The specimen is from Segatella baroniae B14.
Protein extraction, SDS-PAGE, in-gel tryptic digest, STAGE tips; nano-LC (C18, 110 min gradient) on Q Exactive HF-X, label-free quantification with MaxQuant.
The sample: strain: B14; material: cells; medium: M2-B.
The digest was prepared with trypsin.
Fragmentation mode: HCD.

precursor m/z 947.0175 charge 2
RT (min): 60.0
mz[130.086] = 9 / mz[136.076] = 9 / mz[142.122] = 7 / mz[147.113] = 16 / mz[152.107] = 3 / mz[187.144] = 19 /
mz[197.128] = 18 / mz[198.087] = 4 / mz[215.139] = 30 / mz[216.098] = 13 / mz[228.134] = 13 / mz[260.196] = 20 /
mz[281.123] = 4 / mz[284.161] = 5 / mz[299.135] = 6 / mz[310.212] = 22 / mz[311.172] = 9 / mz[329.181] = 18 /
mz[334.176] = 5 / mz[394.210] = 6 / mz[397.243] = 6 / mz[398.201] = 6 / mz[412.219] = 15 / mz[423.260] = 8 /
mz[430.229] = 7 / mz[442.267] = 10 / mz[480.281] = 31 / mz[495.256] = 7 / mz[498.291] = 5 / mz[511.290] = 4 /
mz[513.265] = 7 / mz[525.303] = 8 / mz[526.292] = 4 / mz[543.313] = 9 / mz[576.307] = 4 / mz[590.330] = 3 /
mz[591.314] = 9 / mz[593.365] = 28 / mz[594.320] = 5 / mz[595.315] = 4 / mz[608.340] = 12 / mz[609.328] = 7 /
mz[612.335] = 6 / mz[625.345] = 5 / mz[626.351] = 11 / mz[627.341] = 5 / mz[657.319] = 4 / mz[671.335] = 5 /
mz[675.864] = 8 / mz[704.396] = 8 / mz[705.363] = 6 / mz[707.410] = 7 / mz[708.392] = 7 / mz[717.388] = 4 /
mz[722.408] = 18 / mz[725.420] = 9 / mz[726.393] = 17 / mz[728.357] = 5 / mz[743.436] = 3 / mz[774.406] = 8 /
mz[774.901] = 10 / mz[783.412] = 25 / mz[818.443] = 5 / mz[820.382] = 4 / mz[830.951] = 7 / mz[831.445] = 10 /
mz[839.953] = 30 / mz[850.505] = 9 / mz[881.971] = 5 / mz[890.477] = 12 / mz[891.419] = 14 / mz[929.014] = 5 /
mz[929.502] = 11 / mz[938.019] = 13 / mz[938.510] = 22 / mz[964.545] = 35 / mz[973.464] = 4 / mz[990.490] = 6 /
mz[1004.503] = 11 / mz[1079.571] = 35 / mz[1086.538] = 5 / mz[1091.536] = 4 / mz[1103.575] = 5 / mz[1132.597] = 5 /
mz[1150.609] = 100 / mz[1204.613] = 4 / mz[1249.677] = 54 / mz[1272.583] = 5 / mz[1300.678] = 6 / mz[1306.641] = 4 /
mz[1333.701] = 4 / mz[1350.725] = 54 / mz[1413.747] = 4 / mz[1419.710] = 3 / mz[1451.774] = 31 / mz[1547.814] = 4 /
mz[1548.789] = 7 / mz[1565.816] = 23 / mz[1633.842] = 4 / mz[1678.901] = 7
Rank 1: LTLNTTVADNKELGYIK [99%]
Molecular formula: C84H141N21O28
Bonds covered: 16 of 16
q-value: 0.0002
Measured neutral mass: 1892.020 Da
Order taken from the database: none
Labelled peaks: y10 (1150.609); y11 (1249.677); y12 (1350.725); y9 (1079.571); y8 (964.545); y13 (1451.774); y4 (480.281); b2 (215.139); y15++ (839.953); y5 (593.365); y14++ (783.412); y14 (1565.816); precursor-NH3++ (938.510); b3-H2O (310.212); y2 (260.196); a2 (187.144); b2-H2O (197.128); int(TLN) (329.181); y6 (722.408); y13++ (726.393); y1 (147.113); precursor-H2O++ (938.019); int(NT) (216.098); int(LN) (228.134); y16++ (890.477); b6-H2O (626.351); b4 (442.267); y14-NH3++ (774.901); y15-NH3++ (831.445); y7 (850.505); b7-H2O (725.420); b5 (543.313); y1-NH3 (130.086); int(TLN-H2O) (311.172); immonium Y (136.076); b5-H2O (525.303); y12++ (675.864); y14-H2O++ (774.406); y6-H2O (704.396); y3 (423.260); y14-NH3 (1548.789); int(TLNT) (430.229); y15-H2O++ (830.951); y15 (1678.901); b12 (1300.678); y10-H2O (1132.597); y16-NH3++ (881.971); y11++ (625.345); int(LGY) (334.176); int(NT-H2O) (198.087); y13-H2O++ (717.388); y14-H2O (1547.814); b5-NH3 (526.292); b15 (1633.842); b13 (1413.747); y12-NH3 (1333.701); b7 (743.436)